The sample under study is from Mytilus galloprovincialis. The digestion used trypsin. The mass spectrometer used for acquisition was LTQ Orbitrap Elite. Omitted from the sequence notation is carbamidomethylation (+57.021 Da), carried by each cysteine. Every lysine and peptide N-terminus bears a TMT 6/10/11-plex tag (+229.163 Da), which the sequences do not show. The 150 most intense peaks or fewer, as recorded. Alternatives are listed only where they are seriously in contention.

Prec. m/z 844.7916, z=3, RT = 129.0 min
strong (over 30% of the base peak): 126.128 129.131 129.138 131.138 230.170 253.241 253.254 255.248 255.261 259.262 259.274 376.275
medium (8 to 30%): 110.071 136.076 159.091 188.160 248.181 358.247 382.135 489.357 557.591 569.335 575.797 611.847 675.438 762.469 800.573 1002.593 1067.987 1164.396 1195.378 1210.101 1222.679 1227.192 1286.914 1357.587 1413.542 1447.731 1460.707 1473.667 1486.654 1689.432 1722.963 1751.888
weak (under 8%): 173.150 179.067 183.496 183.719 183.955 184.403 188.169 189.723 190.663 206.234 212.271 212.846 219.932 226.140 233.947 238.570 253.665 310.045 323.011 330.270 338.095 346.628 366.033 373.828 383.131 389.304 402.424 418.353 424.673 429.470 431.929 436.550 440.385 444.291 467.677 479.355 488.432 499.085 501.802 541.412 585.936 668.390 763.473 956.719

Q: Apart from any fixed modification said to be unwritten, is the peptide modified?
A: No, none to report.

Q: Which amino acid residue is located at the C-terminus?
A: Lysine, symbol K.

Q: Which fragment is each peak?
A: 376.275 [y_1] | 489.357 [y_2] | 675.438 [y_3] | 762.469 [y_4] | 358.247 [b_2^2+] | 1002.593 [b_5] | 501.802 [b_5^2+] | 1222.679 [b_7] | 611.847 [b_7^2+] | 668.390 [b_8^2+] | 136.076 [imm Y] | 159.091 [imm W] | 230.170 [cleaved tag] | 126.128 [tag reporter] | 129.131 [tag reporter] | 129.138 [tag reporter] | 131.138 [tag reporter] | 763.473 [y_4 isotope]

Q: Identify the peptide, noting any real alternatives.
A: QKAESYGICSGMSWLK - 99%

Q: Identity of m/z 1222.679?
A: The ion observed at m/z 1222.679 is b_7. It represents the first 7 residues (QKAESYG), charge 1+.

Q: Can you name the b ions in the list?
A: b2, b5, b7 and b8.